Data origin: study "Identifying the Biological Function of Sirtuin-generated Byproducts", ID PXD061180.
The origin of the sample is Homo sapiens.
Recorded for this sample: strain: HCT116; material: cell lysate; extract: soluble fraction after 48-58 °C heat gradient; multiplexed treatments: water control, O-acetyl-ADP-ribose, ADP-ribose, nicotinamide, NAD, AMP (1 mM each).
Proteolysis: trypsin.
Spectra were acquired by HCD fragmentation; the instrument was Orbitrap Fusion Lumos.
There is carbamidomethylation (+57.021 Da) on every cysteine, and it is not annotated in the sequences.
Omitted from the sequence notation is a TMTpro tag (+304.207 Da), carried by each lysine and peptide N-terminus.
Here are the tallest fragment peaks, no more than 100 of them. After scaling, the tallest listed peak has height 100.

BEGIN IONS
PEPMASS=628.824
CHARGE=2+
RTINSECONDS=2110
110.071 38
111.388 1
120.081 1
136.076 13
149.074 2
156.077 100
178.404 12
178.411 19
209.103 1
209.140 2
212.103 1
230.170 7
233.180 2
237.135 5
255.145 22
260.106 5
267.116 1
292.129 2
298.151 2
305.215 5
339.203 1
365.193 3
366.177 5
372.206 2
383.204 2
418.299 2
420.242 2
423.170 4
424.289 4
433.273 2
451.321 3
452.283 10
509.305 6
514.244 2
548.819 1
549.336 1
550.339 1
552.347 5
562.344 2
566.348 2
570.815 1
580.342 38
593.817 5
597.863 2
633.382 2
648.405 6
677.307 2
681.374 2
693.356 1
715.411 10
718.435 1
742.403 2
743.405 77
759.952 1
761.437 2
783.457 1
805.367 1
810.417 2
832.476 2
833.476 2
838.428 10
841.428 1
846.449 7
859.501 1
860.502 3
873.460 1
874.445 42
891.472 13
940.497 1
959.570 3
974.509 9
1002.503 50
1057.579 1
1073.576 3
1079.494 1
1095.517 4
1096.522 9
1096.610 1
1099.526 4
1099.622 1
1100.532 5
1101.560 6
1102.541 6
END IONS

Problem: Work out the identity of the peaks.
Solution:
ion	m/z
immonium H	110.07
immonium F	120.08
immonium Y	136.08
y1+	156.08
y2-H2O+	237.14
y2+	255.15
int. MQ	260.11
int. GAY	292.13
tag ion	305.22
y3-H2O+	365.19
y3-NH3+	366.18
y3+	383.20
int. YMQ	423.17
a1+	424.29
b1+	452.28
b2+	509.31
y4+	514.24
a3+	552.35
b3+	580.34
y5+	677.31
a4+	715.41
b4+	743.41
y7+	805.37
a5+	846.45
b5+	874.45
a6+	974.51
b6+	1002.50

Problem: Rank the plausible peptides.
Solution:
#1 FGAYMQVH 99%

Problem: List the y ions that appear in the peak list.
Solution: y1, y2, y3, y4, y5 and y7.

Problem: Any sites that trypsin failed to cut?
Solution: None present.